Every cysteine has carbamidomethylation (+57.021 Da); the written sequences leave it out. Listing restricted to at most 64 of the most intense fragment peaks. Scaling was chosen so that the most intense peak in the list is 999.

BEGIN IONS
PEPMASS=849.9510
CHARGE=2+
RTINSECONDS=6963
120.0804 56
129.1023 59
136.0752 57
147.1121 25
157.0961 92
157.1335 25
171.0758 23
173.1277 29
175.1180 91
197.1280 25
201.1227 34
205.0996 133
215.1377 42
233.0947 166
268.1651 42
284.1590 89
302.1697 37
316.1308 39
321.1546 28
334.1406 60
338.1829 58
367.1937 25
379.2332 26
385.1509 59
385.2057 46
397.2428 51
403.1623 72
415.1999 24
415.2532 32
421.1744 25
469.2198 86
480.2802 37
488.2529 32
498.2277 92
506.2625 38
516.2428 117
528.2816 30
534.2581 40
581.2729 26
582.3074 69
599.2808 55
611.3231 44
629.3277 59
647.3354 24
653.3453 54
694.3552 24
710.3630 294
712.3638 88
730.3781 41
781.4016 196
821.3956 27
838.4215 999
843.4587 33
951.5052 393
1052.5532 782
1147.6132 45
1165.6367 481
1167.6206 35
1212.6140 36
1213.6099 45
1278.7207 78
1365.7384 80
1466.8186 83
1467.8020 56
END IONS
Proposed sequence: TMTSLLTLGAGALMYR
Probability: 0.99
Competing matches: none close
Modifications: none
Molecular formula: C74H127N19O22S2
Mass error: +1.8 ppm
Share of listed intensity explained: 78%
Observed mass: 1697.887 Da
Order taken from the database: T1-M2
Fragment annotation: 136.0752: Y immonium | 173.1277: internal SL-CO | 175.1180: y1 | 197.1280: internal LT-H2O | 201.1227: internal SL | 205.0996: a2 | 215.1377: internal LT | 233.0947: b2 | 284.1590: internal TSL-H2O | 302.1697: internal TSL | 316.1308: b3-H2O | 321.1546: y2-NH3 | 334.1406: b3 | 338.1829: y2 | 403.1623: b4-H2O | 415.2532: internal TSLL | 421.1744: b4 | 469.2198: y3 | 506.2625: a5 | 516.2428: b5-H2O | 534.2581: b5 | 582.3074: y4 | 629.3277: b6-H2O | 647.3354: b6 | 653.3453: y5 | 710.3630: y6 | 730.3781: b7-H2O | 781.4016: y7 | 821.3956: y8-NH3 | 838.4215: y8 | 843.4587: b8-H2O | 951.5052: y9 | 1052.5532: y10 | 1165.6367: y11 | 1278.7207: y12

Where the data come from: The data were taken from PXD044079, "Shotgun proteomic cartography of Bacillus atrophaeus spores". The sample under study is from Bacillus atrophaeus ATCC 9372. Recorded for this sample: strain: ATCC 9372; material: spores; extract: SDS-PAGE single band, trypsin digest. Cleaved with trypsin. Recorded on Q Exactive HF.